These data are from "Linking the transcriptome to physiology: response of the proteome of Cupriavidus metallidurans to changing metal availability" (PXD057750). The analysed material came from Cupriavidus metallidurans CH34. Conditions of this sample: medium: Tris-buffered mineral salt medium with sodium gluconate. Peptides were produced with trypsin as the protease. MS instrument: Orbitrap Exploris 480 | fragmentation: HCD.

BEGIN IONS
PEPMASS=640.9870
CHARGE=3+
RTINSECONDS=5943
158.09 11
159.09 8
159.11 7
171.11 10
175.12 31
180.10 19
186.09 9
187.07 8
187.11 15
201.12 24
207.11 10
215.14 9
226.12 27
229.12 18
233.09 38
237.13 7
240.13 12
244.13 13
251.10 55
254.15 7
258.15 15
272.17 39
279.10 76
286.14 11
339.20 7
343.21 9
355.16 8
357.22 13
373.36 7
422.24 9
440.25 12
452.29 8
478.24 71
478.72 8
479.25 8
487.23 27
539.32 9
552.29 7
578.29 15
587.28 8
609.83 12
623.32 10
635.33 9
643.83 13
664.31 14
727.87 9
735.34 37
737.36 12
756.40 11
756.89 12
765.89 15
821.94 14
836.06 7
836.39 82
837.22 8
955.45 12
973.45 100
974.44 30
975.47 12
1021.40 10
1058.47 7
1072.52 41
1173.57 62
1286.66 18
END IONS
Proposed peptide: YDLGSVLTVHTAADAMTR
Match confidence: 0.99
Chemical formula: C82H133N23O28S; Error: -1.0 ppm; Share of listed intensity explained: 72%; Bonds covered: 10 of 17; Protein: ADP-glucose pyrophosphorylase (Rmet_1807, Q1LME0); Residues: 80-97; Measured neutral mass: 1919.939 Da; Order not fixed by the main ion series: Y1-D2, L3-V6, A13-D14, A15-T17
Explained peaks: 158.09 [y1-17] | 159.11 [SV-28 internal] | 171.11 [LG internal] | 175.12 [y1] | 187.07 [AD internal] | 187.11 [SV internal] | 201.12 [TV internal] | 215.14 [LT internal] | 226.12 [GSV-18 internal] | 229.12 [DL internal] | 237.13 [VH internal] | 240.13 [LGS-18 internal] | 244.13 [GSV internal] | 251.10 [a2] | 258.15 [LGS internal] | 279.10 [b2] | 286.14 [DLG internal] | 478.24 [y4] | 478.72 [y9-17^2] | 487.23 [y9^2] | 578.29 [y11-18^2] | 587.28 [y11^2] | 635.33 [y12-17^2] | 643.83 [y12^2] | 664.31 [y6] | 727.87 [y14-18^2] | 735.34 [y7] | 756.40 [y15-18^2] | 756.89 [y15-17^2] | 821.94 [y16^2] | 836.39 [y8] | 955.45 [y9-18] | 973.45 [y9] | 1072.52 [y10] | 1173.57 [y11] | 1286.66 [y12]